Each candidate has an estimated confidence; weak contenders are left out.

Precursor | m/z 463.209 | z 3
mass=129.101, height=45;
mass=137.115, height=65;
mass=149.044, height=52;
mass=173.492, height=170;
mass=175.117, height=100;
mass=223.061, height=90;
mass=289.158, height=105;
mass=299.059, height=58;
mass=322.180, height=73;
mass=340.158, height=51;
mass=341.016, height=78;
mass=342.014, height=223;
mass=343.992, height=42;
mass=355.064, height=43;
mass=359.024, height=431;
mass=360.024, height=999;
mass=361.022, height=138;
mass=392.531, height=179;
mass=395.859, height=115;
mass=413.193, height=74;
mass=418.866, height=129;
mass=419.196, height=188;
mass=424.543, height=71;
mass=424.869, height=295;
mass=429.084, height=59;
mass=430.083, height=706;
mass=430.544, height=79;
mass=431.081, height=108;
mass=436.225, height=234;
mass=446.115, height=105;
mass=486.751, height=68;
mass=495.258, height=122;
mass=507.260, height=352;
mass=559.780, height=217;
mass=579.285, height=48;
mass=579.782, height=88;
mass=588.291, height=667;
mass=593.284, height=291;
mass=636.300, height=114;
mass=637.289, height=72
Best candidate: NGES(ph)RKEAFNR (very strong, 99%)
Modifications: phosphorylation on S4; Explained intensity: 30%; Bond coverage: 5 of 10; Protein: ATP-dependent RNA helicase DDX42 (DDX42, Q86XP3); Location: 882-892; Species: Homo sapiens
Peak labels:
y1 175.117
y2 289.158
y3-NH3 419.196
prec-H3PO4+++ 430.544
y3 436.225
y8-H3PO4++ 495.258
y4 507.260
y9-H3PO4++ 559.780
y10-H3PO4++ 588.291
y5 636.300

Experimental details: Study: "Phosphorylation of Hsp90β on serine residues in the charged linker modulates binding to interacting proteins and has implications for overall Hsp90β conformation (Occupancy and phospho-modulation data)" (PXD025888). The origin of the sample is Homo sapiens. Data were collected on Orbitrap Fusion.